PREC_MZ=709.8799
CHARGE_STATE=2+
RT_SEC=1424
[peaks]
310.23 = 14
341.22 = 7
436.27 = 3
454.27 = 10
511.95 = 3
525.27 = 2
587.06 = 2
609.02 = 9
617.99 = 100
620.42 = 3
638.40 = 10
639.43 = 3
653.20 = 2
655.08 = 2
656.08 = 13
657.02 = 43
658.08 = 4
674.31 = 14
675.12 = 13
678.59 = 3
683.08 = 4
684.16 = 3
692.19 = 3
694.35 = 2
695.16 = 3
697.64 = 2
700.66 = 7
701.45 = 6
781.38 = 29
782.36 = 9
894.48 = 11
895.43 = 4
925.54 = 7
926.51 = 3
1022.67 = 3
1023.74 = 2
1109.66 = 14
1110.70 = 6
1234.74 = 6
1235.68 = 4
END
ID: ALPDKLPSTADYK - firm
Modified residues: none; Theoretical neutral mass: 1417.7453 Da; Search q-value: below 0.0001; Taxon: Eubacterium limosum; Measured neutral mass: 1417.745 Da; Order taken from the database: P3-D4, P7-D11, Y12-K13
Peaks accounted for: 310.23 (y2); 511.95 (y9(2+)); 525.27 (b5); 609.02 (y11-18(2+)); 617.99 (y11(2+)); 620.42 (b6-18); 638.40 (b6); 639.43 (b6 M+1); 674.31 (y12(2+)); 781.38 (y7); 782.36 (y7 M+1); 894.48 (y8); 895.43 (y8 M+1); 1022.67 (y9); 1023.74 (y9 M+1); 1109.66 (b11); 1110.70 (b11 M+1); 1234.74 (y11); 1235.68 (y11 M+1)

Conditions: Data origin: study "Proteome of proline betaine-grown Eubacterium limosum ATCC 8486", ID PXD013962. The sample was obtained from Eubacterium limosum. The study asks which enzymes let the human gut acetogen Eubacterium limosum demethylate proline betaine to N-methyl proline. Cells grown on defined medium with proline betaine were profiled by proteomics, and the proteomes were compared with lactate-grown cells to find the proline betaine:tetrahydrofolate methyltransferase system. Sample conditions: strain: ATCC 8486; material: cells; medium: defined medium with 50 mM proline betaine; treatment: growth substrate proline betaine. The digestion used trypsin. Run on Orbitrap Fusion. MS2 resolution: low (0.5 m/z tolerance).